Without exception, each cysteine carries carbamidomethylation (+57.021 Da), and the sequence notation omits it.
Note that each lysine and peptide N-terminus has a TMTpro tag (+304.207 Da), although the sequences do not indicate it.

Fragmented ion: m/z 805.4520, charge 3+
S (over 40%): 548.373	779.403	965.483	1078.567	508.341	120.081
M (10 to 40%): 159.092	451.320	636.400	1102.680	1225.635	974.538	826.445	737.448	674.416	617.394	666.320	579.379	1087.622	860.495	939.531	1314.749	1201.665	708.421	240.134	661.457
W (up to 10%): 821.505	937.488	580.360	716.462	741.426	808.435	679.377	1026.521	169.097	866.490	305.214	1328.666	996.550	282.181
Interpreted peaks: y1 451.320 | y2 548.373 | y3 661.457 | b3 666.320 | b4 779.403 | b5 965.483 | b6 1078.567 | b7 1225.635 | a5 937.488 | imm F 120.081 | imm W 159.092 | intact tag 305.214
Putative IDs: {"CSNLWLFLETGQLPK": "99%"}
Calculated monoisotopic mass: 2413.3325 Da; Precursor mass error: +0.7 ppm; Intensity explained: 54%; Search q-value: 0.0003; From protein: Uncharacterized protein RGD1561492_predicted (Tmem141, A6JT91); Organism: Rattus norvegicus; Neutral mass: 2413.334 Da
Probably mixed in: QAIGWNINIPALLQEK, charge 3, m/z 806.14; its peaks: y2 580.360 | b3 617.394 | b4 674.416 | y3 708.421 | y4 821.505 | b5 860.495 | b6 974.538 | b7 1087.622 | y7 1102.680 | b8 1201.665 | b9 1314.749

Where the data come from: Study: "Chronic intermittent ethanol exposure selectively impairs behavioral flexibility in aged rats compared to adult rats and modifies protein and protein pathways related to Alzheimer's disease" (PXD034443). Organism of origin: Rattus norvegicus. Recorded for this sample: material: hippocampus; time: aged (70 weeks old at start); tmt mix: ethanol gavage and water gavage rats; fraction: 18. Peptides were generated by digestion with trypsin. MS used: Q Exactive HF.